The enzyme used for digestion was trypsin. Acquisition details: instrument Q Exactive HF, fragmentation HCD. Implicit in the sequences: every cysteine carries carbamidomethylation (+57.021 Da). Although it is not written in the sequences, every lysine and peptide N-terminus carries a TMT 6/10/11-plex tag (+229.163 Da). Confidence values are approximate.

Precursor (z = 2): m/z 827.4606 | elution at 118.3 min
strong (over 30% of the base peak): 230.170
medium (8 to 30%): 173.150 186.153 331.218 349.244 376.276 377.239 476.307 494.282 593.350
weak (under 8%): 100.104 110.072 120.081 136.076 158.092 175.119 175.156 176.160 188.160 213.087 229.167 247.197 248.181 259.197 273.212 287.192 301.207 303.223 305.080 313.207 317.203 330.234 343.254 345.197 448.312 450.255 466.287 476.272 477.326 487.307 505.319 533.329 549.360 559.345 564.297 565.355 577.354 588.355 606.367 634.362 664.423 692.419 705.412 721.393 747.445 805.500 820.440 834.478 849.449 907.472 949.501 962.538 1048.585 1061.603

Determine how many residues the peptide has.
A total of 10 residues.

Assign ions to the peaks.
120.081 is F immonium | 230.170 is intact tag | 349.244 is a1 | 376.276 is y1 | 377.239 is b1 | 448.312 is a2 | 476.307 is b2 | 487.307 is y2-H2O | 505.319 is y2 | 549.360 is a3 | 559.345 is b3-H2O | 577.354 is b3 | 634.362 is y3 | 705.412 is b4 | 747.445 is y4 | 820.440 is b5 | 834.478 is y5 | 907.472 is b6 | 949.501 is y6

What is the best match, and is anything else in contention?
{"FVTQDSIEEK": 0.99}
Probably co-isolated: TYVVLQDETK [z=2] - 477.326 is y2 | 494.282 is b2 | 593.350 is b3 | 606.367 is y3 | 692.419 is b4 | 721.393 is y4 | 805.500 is b5 | 849.449 is y5 | 962.538 is y6 | 1048.585 is b7 | 1061.603 is y7